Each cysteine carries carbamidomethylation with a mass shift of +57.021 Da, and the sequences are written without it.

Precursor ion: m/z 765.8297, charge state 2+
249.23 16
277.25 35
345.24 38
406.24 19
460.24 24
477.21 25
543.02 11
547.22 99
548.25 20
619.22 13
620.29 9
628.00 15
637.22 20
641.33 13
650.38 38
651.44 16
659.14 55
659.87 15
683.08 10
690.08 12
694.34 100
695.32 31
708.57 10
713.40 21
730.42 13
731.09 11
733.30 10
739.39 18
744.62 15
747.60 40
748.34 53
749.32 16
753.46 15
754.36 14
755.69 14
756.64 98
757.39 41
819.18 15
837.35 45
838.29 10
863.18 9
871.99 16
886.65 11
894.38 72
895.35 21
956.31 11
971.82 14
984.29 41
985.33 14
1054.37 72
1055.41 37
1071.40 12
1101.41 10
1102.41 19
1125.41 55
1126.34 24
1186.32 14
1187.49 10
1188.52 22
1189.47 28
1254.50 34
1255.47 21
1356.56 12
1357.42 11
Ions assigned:
m/z 345.24: y3 +GLR
m/z 460.24: y4 +D
m/z 547.22: y5 +S
m/z 694.34: y6 +F
m/z 894.38: y8 +EA
m/z 1054.37: y9 +C
m/z 1125.41: y10 +A
m/z 1254.50: y11 +E
m/z 628.00: y11++
m/z 277.25: b2 +FE
m/z 406.24: b3 +E
m/z 477.21: b4 +A
m/z 637.22: b5 +C
m/z 837.35: b7 +EA
m/z 984.29: b8 +F
m/z 1071.40: b9 +S
m/z 1186.32: b10 +D
m/z 1356.56: b12 +GL
m/z 619.22: b5-H2O
m/z 819.18: b7-H2O
m/z 249.23: a2
m/z 956.31: a8
m/z 748.34: y7-NH3 or b6-H2O
m/z 756.64: precursor-H2O++
m/z 548.25: y5 M+1
m/z 695.32: y6 M+1
m/z 838.29: b7 M+1
m/z 895.35: y8 M+1
m/z 985.33: b8 M+1
m/z 1055.41: y9 M+1
m/z 1126.34: y10 M+1
m/z 1187.49: b10 M+1
m/z 1255.47: y11 M+1
m/z 1357.42: b12 M+1
Peptide candidates: {"FEEACEAFSDGLR": 0.99}
Modified residues: only the fixed ones | Molecular formula: C65H95N17O24S | Calculated mass: 1529.6457 Da | Explained intensity: 67% | Organism: Magallana gigas | Precursor neutral mass: 1529.645 Da

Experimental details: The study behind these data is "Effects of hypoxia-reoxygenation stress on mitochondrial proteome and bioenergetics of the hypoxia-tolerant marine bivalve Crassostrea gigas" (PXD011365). Species sampled: Magallana gigas. Sample details: material: gill mitochondria; extract: phosphoprotein-enriched mitochondrial proteins. Proteins were cut into peptides with trypsin. Fragments were measured at unit resolution, so match them within 0.5 m/z.